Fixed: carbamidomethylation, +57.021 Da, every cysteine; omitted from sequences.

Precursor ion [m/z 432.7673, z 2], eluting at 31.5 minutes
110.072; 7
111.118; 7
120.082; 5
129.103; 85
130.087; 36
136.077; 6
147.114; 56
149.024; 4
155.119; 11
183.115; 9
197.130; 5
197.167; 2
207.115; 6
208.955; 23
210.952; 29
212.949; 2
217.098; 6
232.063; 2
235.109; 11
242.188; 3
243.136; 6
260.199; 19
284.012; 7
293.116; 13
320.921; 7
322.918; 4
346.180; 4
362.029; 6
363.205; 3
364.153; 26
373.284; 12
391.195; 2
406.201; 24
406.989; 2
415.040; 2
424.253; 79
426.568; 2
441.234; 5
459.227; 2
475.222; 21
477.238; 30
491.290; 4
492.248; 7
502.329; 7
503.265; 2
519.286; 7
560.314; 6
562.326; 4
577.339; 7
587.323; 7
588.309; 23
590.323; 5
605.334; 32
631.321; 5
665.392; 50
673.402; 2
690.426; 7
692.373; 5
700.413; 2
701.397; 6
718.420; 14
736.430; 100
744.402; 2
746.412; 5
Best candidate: KAYELIK
Conf.: 99%
Modified residues: none
Theoretical neutral mass: 863.5117 Da
Precursor error: +9.7 ppm
Measured neutral mass: 863.520 Da
Peak assignments: y1-H2O+ (129.103) | y1-NH3+ (130.087) | imm Y (136.077) | y1+ (147.114) | b2-NH3+ (183.115) | internal AY-CO (207.115) | internal AY (235.109) | y2-H2O+ (242.188) | internal EL (243.136) | y2+ (260.199) | internal YE (293.116) | b3-NH3+ (346.180) | b3+ (363.205) | internal AYE (364.153) | y3+ (373.284) | internal YEL (406.201) | parent-NH3++ (424.253) | b4-NH3+ (475.222) | internal AYEL (477.238) | b4+ (492.248) | y4+ (502.329) | internal YELI (519.286) | a5+ (577.339) | b5-H2O+ (587.323) | b5-NH3+ (588.309) | b5+ (605.334) | y5+ (665.392) | a6+ (690.426) | b6-H2O+ (700.413) | b6-NH3+ (701.397) | b6+ (718.420) | y6+ (736.430)

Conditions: Organism(s): Homo sapiens. Proteolysis was carried out with trypsin. The data were collected using HCD fragmentation.